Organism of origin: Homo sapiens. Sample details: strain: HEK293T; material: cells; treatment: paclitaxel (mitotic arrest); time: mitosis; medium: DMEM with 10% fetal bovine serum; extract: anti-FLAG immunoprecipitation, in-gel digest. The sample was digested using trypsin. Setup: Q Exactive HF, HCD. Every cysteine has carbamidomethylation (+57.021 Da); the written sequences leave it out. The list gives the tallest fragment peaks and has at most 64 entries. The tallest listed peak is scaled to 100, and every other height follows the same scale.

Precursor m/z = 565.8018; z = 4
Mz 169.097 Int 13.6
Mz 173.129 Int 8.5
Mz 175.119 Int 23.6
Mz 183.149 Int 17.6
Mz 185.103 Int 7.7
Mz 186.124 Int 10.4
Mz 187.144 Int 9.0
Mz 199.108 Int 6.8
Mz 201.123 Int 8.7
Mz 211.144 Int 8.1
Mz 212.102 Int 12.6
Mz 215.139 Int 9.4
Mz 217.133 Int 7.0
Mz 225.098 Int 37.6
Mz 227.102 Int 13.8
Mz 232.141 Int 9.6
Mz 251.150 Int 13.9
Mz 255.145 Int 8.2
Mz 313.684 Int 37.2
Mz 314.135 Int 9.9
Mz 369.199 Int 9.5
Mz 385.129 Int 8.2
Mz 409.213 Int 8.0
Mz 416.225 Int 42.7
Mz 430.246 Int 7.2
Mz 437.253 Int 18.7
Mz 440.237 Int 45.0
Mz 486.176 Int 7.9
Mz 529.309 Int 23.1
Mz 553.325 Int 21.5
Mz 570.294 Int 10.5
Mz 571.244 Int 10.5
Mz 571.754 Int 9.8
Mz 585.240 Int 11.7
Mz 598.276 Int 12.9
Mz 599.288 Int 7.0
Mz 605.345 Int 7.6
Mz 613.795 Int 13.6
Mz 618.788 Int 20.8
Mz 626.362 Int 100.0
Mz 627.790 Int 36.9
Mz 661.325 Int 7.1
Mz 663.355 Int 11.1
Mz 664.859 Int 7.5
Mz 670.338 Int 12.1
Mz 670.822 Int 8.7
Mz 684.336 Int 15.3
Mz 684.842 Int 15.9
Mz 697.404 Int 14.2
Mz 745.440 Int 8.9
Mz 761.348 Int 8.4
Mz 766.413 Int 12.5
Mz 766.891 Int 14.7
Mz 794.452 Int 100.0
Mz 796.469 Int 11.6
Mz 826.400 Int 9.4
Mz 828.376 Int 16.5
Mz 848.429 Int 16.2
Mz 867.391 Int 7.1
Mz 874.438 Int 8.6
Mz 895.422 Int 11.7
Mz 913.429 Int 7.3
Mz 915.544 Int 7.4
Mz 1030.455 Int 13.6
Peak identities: [(169.097, "internal PA"), (173.129, "internal TV-CO"), (175.119, "y1"), (183.149, "internal PL-CO"), (199.108, "internal PE-CO"), (201.123, "internal TV"), (211.144, "internal PL"), (225.098, "b2"), (227.102, "internal PE"), (255.145, "y2-NH3"), (313.684, "y6++"), (314.135, "internal PES"), (385.129, "b3"), (416.225, "y4"), (486.176, "b4"), (529.309, "y5"), (571.244, "b10++"), (585.240, "b5"), (618.788, "b11-H2O++"), (626.362, "y6"), (627.790, "b11++"), (684.336, "b12++"), (684.842, "b12++ iso1"), (697.404, "y7"), (794.452, "y8"), (828.376, "b7")]
Shortlist:
#1 SHCTVKDPESLLVPAPLSGPR (confident)
Modifications: only the fixed ones
Calculated monoisotopic mass: 2259.1682 Da
Intensity explained: 59%
Backbone bonds with an ion: 14 of 20
Protein match: Nonsense-mediated mRNA decay factor SMG8 (SMG8, Q8ND04)
Species: Homo sapiens
Observed mass: 2259.178 Da